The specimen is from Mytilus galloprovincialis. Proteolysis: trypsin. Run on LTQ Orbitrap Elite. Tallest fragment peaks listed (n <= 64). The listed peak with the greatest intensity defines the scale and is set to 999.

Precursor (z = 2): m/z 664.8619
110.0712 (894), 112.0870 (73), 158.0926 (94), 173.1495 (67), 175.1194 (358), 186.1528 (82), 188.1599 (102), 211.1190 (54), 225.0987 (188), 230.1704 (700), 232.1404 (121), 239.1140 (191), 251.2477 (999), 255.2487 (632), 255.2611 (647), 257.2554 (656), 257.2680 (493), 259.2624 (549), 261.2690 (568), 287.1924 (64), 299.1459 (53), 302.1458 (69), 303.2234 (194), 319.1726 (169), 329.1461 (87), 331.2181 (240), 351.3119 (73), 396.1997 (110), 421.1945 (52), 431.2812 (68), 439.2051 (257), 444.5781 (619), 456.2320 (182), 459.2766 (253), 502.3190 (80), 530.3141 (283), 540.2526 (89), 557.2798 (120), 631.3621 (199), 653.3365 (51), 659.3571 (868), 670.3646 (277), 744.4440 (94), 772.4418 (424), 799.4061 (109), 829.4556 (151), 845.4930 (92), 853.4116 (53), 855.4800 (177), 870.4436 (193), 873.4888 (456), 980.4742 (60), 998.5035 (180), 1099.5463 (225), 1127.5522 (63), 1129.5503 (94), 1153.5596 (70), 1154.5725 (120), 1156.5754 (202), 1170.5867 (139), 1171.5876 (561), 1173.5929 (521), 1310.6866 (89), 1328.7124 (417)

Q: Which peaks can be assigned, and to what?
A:
m/z 175.1194: y1 +R
m/z 232.1404: y2 +G
m/z 319.1726: y3 +S
m/z 456.2320: y4 +H
m/z 557.2798: y5 +T
m/z 670.3646: y6 +L
m/z 799.4061: y7 +E
m/z 870.4436: y8 +A
m/z 998.5035: y9 +Q
m/z 331.2181: b1 +(tmt)-T
m/z 459.2766: b2 +Q
m/z 530.3141: b3 +A
m/z 659.3571: b4 +E
m/z 772.4418: b5 +L
m/z 873.4888: b6 +T
m/z 158.0926: y1-17
m/z 302.1458: y3-17
m/z 439.2051: y4-17
m/z 540.2526: y5-17
m/z 653.3365: y6-17
m/z 853.4116: y8-17
m/z 855.4800: b6-18
m/z 303.2234: a1
m/z 431.2812: a2
m/z 502.3190: a3
m/z 631.3621: a4
m/z 744.4440: a5
m/z 845.4930: a6
m/z 1328.7124: precursor
m/z 329.1461: internal QAE
m/z 110.0712: imm H
m/z 112.0870: imm R-17
m/z 230.1704: whole tag

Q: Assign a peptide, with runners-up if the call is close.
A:
1. (tmt)-TQAELTHSGR, probability 99%

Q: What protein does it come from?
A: Vitellinogen open beta-sheet domain-containing protein (MGAL_10B011716, A0A8B6HL13), residues 2215 to 2224; it is shared, with other genes numbering 2.

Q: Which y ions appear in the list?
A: y1, y2, y3, y4, y5, y6, y7, y8 and y9.